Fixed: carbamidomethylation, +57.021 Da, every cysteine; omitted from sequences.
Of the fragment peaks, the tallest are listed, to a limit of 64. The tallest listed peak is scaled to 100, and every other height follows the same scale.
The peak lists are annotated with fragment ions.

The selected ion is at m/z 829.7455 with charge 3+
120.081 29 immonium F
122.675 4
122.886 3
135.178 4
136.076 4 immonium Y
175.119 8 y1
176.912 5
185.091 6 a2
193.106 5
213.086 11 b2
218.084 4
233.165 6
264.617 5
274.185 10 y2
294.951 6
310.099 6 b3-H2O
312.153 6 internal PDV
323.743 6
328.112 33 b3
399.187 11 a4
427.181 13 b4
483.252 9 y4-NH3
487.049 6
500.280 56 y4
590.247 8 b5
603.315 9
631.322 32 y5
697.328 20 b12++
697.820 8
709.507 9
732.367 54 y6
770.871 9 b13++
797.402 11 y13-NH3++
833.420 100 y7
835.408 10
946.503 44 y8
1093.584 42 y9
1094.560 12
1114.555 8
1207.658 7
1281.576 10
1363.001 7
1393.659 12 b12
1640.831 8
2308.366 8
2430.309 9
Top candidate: DPDVYSAKQEFLFLTTMPEVR isolated at M+1 (90%)
Mods: none
Theoretical neutral mass: 2485.2199 Da
Explained intensity: 77%
Observed mass: 2486.215 Da (M+1 peak)

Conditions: Origin (species): Homo sapiens. Proteins were proteolysed with trypsin. Note that fragmentation was by HCD.